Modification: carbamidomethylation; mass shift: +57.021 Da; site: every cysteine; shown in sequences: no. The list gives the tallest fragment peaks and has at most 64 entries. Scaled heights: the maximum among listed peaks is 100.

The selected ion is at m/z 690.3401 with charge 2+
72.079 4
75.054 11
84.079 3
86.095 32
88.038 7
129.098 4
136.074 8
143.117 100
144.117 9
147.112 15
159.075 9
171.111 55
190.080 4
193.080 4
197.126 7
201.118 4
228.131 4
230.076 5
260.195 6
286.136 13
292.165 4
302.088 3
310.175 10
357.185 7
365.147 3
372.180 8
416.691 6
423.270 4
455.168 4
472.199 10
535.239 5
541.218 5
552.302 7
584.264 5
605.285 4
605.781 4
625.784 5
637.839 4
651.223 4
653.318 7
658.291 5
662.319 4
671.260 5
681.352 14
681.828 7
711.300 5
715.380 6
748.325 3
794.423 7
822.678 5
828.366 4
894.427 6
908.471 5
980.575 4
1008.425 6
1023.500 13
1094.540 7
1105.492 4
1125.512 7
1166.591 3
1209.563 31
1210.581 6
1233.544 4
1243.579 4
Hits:
1) GIDADNLEELYK, 0.99
PTMs: none; Molecular formula: C60H94N14O23; Precursor mass error: +2.9 ppm; Matched intensity: 65%; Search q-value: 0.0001; Observed mass: 1378.666 Da; Order not shown by the fragments: G1-I2, E9-L10
Ion assignments:
147.112,y1
310.175,y2
552.302,y4
681.352,y5
794.423,y6
908.471,y7
1023.500,y8
1094.540,y9
1209.563,y10
605.285,y10++
171.111,b2
286.136,b3
472.199,b5
828.366,b8
1233.544,b11
292.165,y2-H2O
653.318,y11-NH3++
143.117,a2
681.828,prec-NH3++
230.076,int DN
535.239,int EELY
86.095,imm L/I
88.038,imm D
136.074,imm Y
605.781,y10++ iso1

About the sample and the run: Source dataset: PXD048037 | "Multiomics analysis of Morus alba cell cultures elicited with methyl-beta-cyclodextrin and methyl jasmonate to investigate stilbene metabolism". Species sampled: Morus alba. Sample details: material: suspension culture cells; extract: total protein, phenol extraction, tryptic digest. Digestion protease: trypsin. Instrument = 6550 iFunnel Q-TOF LC/MS; fragmentation = CID.